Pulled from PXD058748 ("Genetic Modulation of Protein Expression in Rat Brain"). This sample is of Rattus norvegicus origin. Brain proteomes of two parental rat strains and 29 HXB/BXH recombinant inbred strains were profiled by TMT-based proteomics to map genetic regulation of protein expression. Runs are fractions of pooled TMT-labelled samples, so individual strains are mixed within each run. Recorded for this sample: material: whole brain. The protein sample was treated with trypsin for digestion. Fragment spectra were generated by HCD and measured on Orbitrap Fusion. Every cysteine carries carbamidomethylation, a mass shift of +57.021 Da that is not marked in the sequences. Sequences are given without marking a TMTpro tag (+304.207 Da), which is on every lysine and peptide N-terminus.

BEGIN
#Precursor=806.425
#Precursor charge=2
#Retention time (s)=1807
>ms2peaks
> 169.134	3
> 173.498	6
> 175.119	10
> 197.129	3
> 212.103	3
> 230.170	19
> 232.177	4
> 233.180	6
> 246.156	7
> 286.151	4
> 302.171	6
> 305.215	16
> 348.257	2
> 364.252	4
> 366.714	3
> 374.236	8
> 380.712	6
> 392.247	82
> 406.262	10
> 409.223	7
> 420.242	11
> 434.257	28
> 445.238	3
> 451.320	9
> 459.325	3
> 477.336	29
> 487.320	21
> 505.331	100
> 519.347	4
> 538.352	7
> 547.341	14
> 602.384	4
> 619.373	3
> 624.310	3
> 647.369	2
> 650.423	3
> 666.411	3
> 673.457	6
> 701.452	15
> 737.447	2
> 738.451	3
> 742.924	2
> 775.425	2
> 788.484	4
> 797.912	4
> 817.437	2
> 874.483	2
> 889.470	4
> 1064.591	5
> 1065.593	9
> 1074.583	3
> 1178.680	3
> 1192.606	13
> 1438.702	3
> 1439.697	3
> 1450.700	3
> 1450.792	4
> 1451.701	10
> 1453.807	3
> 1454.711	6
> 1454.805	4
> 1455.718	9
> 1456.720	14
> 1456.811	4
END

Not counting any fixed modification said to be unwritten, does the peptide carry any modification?
The answer is no.

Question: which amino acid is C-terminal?
R (arginine).

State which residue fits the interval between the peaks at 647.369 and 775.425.
With a residue mass of 128.059, glutamine (Q) matches the gap of 128.056.

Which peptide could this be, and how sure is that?
- DLNQNVSSFQR (99%)

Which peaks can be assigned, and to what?
175.119: y1
286.151: y2-NH3
305.215: cleaved tag
392.247: a1
420.242: b1
505.331: a2
619.373: a3
624.310: y5
647.369: b3
775.425: b4
797.912: precursor-NH3 2+
889.470: b5
1192.606: y10

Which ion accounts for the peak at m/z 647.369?
The m/z 647.369 peak is b3, meaning the first 3 residues (DLN), charge 1+.

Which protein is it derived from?
V-type proton ATPase subunit a (Atp6v0a2, Q2I6B1), residues 39 to 49; it is shared, with other genes numbering 1.

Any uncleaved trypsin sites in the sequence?
No.